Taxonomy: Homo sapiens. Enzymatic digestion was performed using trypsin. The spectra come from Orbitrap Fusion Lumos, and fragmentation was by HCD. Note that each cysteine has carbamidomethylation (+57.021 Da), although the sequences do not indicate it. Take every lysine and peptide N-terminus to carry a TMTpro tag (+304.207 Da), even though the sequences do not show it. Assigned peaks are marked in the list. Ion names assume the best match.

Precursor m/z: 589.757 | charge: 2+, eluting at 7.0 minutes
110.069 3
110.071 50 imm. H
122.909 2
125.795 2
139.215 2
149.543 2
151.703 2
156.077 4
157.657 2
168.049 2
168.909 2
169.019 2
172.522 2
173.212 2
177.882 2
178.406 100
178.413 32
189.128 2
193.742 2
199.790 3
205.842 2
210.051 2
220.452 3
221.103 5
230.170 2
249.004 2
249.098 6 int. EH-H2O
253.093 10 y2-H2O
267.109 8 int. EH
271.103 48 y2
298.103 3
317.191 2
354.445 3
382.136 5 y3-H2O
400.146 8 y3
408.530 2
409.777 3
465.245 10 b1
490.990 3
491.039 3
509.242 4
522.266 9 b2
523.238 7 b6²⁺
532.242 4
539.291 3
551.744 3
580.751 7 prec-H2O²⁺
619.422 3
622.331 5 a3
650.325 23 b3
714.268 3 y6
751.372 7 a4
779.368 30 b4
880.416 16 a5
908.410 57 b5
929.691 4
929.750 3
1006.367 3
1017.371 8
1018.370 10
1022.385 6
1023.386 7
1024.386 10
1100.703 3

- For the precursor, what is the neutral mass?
  By the relation M = (m/z − 1.00728) × 2, M is 1177.499 Da.

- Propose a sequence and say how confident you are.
  CGQEEHD
P(correct): 98%